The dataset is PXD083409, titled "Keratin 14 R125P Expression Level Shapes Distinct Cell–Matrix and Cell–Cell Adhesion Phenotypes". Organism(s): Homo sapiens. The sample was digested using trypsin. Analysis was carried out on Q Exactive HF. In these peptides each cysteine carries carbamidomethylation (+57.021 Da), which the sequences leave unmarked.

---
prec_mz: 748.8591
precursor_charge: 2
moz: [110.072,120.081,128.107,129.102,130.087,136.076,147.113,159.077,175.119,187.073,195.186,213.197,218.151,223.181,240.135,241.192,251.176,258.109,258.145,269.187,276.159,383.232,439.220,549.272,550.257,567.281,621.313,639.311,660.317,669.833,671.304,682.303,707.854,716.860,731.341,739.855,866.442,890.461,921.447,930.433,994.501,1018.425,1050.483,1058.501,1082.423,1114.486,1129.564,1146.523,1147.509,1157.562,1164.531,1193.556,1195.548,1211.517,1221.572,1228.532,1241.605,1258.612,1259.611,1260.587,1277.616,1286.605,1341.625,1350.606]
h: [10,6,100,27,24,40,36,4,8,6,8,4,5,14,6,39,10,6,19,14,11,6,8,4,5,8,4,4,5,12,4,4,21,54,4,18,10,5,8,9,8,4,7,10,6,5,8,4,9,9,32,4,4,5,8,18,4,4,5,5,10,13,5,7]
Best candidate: (+42.01)-ILNEM(+15.99)RDQYEK [high, 90%]
Mods: acetylation on the N-terminus and oxidation on M5; Molecular formula: C63H101N17O23S; Error: +4.0 ppm; Observed mass: 1495.704 Da
Fragment ions: {"128.107": "a(1)", "129.102": "y(1)-H2O", "130.087": "y(1)-NH3", "136.076": "imm Y", "147.113": "y(1)", "241.192": "a(2)", "251.176": "b(2)-H2O", "258.145": "y(2)-H2O", "269.187": "b(2)", "276.159": "y(2)", "383.232": "b(3)", "439.220": "y(3)", "549.272": "y(4)-H2O", "550.257": "y(4)-NH3", "567.281": "y(4)", "639.311": "y(10)-CH4SO^2", "671.304": "y(10)^2", "682.303": "y(5)", "716.860": "prec-CH4SO^2", "739.855": "prec-H2O^2", "866.442": "b(7)-CH4SO", "921.447": "y(7)-CH4SO", "930.433": "b(7)", "994.501": "b(8)-CH4SO", "1050.483": "y(8)-CH4SO", "1058.501": "b(8)", "1114.486": "y(8)", "1157.562": "b(9)-CH4SO", "1164.531": "y(9)-CH4SO", "1211.517": "y(9)-NH3", "1221.572": "b(9)", "1228.532": "y(9)", "1277.616": "y(10)-CH4SO", "1286.605": "b(10)-CH4SO", "1341.625": "y(10)", "1350.606": "b(10)"}